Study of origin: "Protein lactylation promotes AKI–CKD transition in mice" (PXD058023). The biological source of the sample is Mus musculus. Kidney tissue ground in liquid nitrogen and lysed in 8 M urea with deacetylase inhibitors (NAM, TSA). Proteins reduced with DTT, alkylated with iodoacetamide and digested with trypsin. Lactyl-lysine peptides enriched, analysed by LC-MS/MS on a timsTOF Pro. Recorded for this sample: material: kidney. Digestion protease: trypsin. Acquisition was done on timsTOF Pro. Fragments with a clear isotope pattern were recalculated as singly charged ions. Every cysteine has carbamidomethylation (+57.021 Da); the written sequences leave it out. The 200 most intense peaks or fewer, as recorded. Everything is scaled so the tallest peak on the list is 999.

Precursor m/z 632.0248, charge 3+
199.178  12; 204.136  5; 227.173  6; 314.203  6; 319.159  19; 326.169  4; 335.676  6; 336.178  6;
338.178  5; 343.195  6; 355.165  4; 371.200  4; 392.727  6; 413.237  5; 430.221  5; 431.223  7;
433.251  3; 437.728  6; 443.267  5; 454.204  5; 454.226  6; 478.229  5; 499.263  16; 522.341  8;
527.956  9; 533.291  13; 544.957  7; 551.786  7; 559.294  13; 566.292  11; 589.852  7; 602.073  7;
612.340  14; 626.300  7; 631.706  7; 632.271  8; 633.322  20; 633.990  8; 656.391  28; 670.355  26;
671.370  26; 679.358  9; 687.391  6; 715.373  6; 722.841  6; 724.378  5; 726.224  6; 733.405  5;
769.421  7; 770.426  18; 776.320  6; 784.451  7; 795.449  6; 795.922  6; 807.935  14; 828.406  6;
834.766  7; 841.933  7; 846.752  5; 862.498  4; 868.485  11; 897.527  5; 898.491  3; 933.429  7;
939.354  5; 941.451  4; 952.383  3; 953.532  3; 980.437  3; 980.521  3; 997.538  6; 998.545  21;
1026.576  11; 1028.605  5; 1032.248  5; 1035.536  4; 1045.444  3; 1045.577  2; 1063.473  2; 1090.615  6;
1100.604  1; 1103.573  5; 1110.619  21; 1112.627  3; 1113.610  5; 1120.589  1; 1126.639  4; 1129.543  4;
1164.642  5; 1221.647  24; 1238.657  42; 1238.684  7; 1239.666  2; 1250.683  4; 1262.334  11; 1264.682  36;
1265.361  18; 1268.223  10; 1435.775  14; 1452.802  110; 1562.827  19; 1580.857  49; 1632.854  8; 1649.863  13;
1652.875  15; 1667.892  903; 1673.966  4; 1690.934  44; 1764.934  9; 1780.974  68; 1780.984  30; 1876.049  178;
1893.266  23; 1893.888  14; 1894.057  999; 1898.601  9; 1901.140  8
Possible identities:
#1 LISQK[hydroxyisobutyryl]QLEVVHTLDGK, 0.90
Chemical formula: C84H144N22O27
Calculated mass: 1893.0571 Da
Matched intensity: 74%
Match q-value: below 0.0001
Taxon: Mus musculus
Fragment annotation: y2 204.14, y3 319.16, y5 533.29, y6 670.36, y6^2+ 335.68, y7 769.42, y8 868.49, y9 997.54, y9^2+ 499.26, y10 1110.62, y11 1238.66, y12 1452.80, y13 1580.86, y14 1667.89, y15 1780.98, b2 227.17, b3 314.20, b5 656.39, b6 784.45, b6^2+ 392.73, b7 897.53, b8 1026.58, b14 1690.93, y11-NH3 1221.65, y12-NH3 1435.78, y13-H2O 1562.83, y14-H2O 1649.86, a2 199.18, precursor 1894.06, VHT internal 338.18, QK[hydroxyisobutyryl] internal 343.20, y11 iso1 1239.67